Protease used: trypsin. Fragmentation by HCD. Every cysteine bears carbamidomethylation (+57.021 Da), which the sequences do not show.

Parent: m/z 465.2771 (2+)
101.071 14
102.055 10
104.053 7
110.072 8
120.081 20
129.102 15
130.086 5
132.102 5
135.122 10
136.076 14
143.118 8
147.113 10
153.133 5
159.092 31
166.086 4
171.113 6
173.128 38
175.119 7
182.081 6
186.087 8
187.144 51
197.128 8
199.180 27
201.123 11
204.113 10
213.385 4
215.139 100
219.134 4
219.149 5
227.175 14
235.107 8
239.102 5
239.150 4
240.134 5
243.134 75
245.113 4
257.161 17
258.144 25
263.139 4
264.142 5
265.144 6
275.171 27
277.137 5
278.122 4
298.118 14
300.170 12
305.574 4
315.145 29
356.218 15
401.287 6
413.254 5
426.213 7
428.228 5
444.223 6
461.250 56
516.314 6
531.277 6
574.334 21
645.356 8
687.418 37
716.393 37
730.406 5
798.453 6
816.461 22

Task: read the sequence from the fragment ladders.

Precursor m/z 465.2771, charge 2+, neutral mass 928.540 Da.

Start at 19.018 (water plus a proton) and follow the y series from the C-terminus:
y1 147.113: +128.095 = K
y2 275.171: +128.058 = Q
y3 461.250: +186.079 = W
y4 574.334: +113.084 = L/I
y5 687.418: +113.084 = L/I
y6 816.461: +129.043 = E
Mass difference, last y ion to MH+: 113.09 = L/I

Series: b; read from: N-terminus; start: a proton (1.007):
b2 243.134: +242.127 = a gap (could be E + L/I, or K + N, in either order)
b3 356.218: +113.084 = L/I

The assignment is IEIIWQK, and calculation gives its mass as 928.538 Da. Note that the steps do not separate L from I.

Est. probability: 99%
Identified fragments:
ion	m/z
a2+	215.139
b2+	243.134
y3+	461.250
y5+	687.418
W immonium	159.092
int. WQ	315.145
int. II-CO	199.180
y2+	275.171
y2-NH3+	258.144
y6+	816.461
y4+	574.334
y2-H2O+	257.161
y1-H2O+	129.102
b3+	356.218
int. II	227.175
Q immonium	101.071
int. IW	300.170
E immonium	102.055
y1+	147.113
y6-H2O+	798.453
y3-NH3+	444.223
int. IWQ	428.228
int. IIW	413.254
y1-NH3+	130.086